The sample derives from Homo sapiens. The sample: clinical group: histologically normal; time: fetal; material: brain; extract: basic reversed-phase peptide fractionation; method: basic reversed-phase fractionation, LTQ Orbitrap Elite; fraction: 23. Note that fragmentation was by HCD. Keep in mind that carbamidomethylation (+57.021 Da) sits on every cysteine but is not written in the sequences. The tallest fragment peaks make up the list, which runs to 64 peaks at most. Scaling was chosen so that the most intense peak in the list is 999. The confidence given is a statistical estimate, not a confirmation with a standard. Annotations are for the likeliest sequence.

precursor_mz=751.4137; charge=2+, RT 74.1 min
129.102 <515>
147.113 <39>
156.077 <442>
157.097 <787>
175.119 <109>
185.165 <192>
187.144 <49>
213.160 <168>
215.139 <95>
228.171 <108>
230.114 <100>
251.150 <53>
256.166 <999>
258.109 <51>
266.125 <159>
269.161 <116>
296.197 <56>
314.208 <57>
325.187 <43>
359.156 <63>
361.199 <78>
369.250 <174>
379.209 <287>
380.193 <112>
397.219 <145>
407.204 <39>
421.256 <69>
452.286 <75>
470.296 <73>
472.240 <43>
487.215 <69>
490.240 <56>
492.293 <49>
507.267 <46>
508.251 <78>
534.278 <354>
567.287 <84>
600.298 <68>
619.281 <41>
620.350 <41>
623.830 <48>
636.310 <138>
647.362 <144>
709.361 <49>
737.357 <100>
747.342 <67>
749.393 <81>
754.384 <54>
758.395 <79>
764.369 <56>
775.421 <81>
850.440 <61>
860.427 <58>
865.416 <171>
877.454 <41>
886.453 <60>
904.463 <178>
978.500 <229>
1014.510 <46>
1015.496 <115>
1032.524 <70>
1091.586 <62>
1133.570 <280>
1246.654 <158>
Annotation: [(156.077, "y1 +H"), (269.161, "y2 +L"), (397.219, "y3 +Q"), (534.278, "y4 +H"), (647.362, "y5 +L"), (775.421, "y6 +Q"), (904.463, "y7 +E"), (1032.524, "y8 +Q"), (1133.570, "y9 +T"), (567.287, "y9^2+"), (1246.654, "y10 +L"), (623.830, "y10^2+"), (157.097, "b1 +[Carbamyl]-L"), (256.166, "b2 +V"), (369.250, "b3 +L"), (470.296, "b4 +T"), (251.150, "y2-18"), (379.209, "y3-18"), (380.193, "y3-17"), (758.395, "y6-17"), (886.453, "y7-18"), (1014.510, "y8-18"), (1015.496, "y8-17"), (508.251, "y8-17^2+"), (452.286, "b4-18"), (129.102, "a1"), (228.171, "a2"), (185.165, "int(VL-28)"), (187.144, "int(LT-28)"), (213.160, "int(VL)"), (215.139, "int(LT)"), (230.114, "int(TQ)"), (258.109, "int(QE)"), (266.125, "int(HQ)"), (296.197, "int(VLT-18)"), (314.208, "int(VLT)"), (359.156, "int(TQE)"), (472.240, "int(LTQE)"), (487.215, "int(TQEQ)"), (492.293, "int(LHQL)"), (507.267, "int(QLHQ)")]
Peptide call: [Carbamyl]-LVLTQEQLHQLH
Assignment confidence: secure
Mods: carbamylation on the N-terminus
Monoisotopic mass: 1500.8049 Da
Mass error: +5.3 ppm
Backbone bonds with an ion: 11 of 11
Protein match: Dynactin subunit 1 (DCTN1, Q14203)
Residues the ladder does not order: none